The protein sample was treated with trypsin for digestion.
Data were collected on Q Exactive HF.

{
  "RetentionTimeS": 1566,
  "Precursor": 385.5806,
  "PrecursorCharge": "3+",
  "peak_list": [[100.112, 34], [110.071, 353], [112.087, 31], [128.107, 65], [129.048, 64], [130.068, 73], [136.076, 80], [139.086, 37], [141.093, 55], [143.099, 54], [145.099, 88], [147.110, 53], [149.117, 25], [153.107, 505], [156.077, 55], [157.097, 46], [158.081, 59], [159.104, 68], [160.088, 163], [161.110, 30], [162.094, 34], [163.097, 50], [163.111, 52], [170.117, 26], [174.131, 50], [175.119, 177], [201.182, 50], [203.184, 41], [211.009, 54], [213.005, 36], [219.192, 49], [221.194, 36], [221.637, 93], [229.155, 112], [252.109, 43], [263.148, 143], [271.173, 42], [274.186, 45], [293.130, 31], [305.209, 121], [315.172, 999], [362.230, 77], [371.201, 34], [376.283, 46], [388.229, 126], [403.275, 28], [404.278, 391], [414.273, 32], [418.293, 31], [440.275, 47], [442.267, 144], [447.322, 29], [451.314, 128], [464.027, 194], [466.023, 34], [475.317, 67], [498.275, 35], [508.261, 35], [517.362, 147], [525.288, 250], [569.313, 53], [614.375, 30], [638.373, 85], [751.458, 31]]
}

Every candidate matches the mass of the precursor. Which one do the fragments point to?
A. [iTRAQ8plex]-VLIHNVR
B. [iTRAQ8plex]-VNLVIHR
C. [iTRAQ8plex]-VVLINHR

A.

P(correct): 99%
Explained peaks:
110.07: immonium H
112.09: immonium R-NH3
175.12: y1
263.15: y4++
274.19: y2
371.20: y3-NH3
376.28: a1
388.23: y3
404.28: b1
508.26: y4-NH3
517.36: b2
525.29: y4
638.37: y5
751.46: y6